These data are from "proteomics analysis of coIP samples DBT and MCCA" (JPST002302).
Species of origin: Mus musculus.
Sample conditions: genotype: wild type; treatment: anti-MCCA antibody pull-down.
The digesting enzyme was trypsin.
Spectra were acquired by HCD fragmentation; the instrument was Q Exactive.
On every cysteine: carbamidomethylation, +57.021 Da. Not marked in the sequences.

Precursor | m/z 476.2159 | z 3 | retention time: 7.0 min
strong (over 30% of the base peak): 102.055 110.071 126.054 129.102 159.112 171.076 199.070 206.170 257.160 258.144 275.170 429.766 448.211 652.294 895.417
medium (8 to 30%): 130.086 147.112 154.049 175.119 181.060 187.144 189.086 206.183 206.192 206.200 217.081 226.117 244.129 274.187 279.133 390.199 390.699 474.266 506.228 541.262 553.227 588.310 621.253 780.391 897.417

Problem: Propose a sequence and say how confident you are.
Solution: ESESVDKVM[Dioxidation]DQK (prob. 90%)

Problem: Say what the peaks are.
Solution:
m/z 102.055: a1
m/z 129.102: y1-H2O
m/z 130.086: y1-NH3
m/z 147.112: y1
m/z 189.086: a2
m/z 199.070: b2-H2O
m/z 217.081: b2
m/z 244.129: int. DK
m/z 257.160: y2-H2O
m/z 258.144: y2-NH3
m/z 275.170: y2
m/z 390.199: y3
m/z 390.699: y6 2+
m/z 448.211: y7 2+
m/z 506.228: int. DKVM[Dioxidation]
m/z 541.262: y9 2+
m/z 553.227: y4
m/z 652.294: y5
m/z 780.391: y6
m/z 895.417: y7

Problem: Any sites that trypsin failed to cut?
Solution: 1, located after K7.

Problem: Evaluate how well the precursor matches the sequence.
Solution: The computed m/z is 476.2171; the error is therefore -2.4 ppm.